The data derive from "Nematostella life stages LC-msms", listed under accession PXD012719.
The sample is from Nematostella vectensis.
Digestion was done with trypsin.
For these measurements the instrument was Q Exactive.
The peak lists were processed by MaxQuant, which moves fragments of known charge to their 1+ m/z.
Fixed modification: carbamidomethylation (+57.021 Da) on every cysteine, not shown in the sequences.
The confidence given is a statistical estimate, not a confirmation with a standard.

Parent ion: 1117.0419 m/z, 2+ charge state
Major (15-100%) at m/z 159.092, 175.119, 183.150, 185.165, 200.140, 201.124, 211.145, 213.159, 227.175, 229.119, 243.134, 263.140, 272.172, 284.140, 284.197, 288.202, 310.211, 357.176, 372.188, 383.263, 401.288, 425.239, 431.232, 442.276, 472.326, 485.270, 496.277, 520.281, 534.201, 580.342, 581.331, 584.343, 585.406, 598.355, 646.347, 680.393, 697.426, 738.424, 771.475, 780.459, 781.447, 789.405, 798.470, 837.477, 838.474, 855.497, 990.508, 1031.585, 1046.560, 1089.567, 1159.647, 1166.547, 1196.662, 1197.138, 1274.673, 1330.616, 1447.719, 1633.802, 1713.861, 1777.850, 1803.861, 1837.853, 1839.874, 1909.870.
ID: VEQVCDDLDQLM(+15.99)GELALLR
Probability: 0.99
Next best: nothing close
PTMs: oxidation on M12
Bonds covered: 12 of 18
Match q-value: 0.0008
Protein: Vinculin (NEMVEDRAFT_v1g245872, A7SKI3)
Residues: 317-335
Observed mass: 2232.069 Da
Residues the ladder does not order: V1-E2, C5-L8, L11-M12, G13-E14
Peak assignments:
175.119,y1
288.202,y2
401.288,y3
472.326,y4
585.406,y5
771.475,y7
1031.585,y9
1159.647,y10
1274.673,y11
1777.850,y15
229.119,b2
357.176,b3
697.426,y6-NH3
201.124,a2